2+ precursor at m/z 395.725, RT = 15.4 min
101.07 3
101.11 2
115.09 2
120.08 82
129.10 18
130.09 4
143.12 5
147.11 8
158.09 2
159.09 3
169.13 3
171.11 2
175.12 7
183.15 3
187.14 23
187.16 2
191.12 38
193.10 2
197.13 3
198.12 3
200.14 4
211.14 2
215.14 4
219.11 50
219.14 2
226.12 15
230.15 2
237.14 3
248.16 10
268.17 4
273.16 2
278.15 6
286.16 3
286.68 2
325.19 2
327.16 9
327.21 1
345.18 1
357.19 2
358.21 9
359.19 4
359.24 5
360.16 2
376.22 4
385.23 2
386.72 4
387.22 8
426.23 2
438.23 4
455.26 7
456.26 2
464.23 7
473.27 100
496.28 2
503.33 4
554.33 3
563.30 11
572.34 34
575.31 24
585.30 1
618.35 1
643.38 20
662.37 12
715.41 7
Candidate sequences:
1) FAVPQTK [very high, 99%]
Elemental formula: C37H59N9O10
Share of listed intensity explained: 74%
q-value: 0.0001
Precursor neutral mass: 789.435 Da
Order taken from the database: none
Interpreted peaks: {"101.07": "immonium Q", "101.11": "immonium K", "120.08": "immonium F", "129.10": "y1-18", "130.09": "y1-17", "143.12": "int AV-28", "147.11": "y1", "169.13": "int VP-28", "171.11": "int AV", "191.12": "a2", "197.13": "int VP", "198.12": "int PQ-28", "219.11": "b2", "226.12": "int PQ", "230.15": "y2-18", "237.14": "y4(2+)", "248.16": "y2", "268.17": "int AVP", "286.68": "y5(2+)", "325.19": "int VPQ", "327.16": "int PQT", "358.21": "y3-18", "359.19": "y3-17", "376.22": "y3", "386.72": "precursor-18(2+)", "426.23": "int VPQT", "455.26": "y4-18", "473.27": "y4", "554.33": "y5-18", "572.34": "y5", "643.38": "y6"}

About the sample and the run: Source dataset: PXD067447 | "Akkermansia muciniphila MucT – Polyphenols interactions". Biological source: Akkermansia muciniphila ATCC BAA-835. The peptides result from digestion with trypsin. The measurements used Orbitrap Exploris 480 as the mass spectrometer and HCD for fragmentation.